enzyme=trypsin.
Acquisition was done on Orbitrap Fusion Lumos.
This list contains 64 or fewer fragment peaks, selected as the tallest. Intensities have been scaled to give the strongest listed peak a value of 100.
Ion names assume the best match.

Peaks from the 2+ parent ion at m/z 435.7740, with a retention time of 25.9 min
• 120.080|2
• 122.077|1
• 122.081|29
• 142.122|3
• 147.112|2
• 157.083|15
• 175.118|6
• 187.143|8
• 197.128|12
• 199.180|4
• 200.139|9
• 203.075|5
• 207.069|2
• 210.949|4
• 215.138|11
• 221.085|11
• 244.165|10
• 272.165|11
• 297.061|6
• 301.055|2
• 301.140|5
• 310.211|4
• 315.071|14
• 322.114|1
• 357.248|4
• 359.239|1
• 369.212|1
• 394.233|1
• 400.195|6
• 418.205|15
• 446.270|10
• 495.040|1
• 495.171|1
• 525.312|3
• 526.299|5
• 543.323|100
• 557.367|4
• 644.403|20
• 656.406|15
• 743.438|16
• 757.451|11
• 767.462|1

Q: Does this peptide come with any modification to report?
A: No, none to report.

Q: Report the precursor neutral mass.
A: The expression (m/z − 1.00728) × 2 evaluates to 869.533 Da.

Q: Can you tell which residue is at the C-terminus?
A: R, arginine.

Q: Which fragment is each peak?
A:
- 175.118: y1+
- 187.143: a2+
- 197.128: b2-H2O+
- 215.138: b2+
- 272.165: y5++
- 310.211: b3-H2O+
- 359.239: y3+
- 369.212: int(IPSA)
- 446.270: y4+
- 525.312: y5-H2O+
- 526.299: y5-NH3+
- 543.323: y5+
- 656.406: y6+
- 757.451: y7+

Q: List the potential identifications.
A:
  LTIPSALR (confidence 99%)

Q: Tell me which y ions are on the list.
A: y1, y3, y4, y5, y6 and y7.

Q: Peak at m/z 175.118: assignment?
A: What appears at m/z 175.118 is y1+, namely the last residue (R), charge 1+.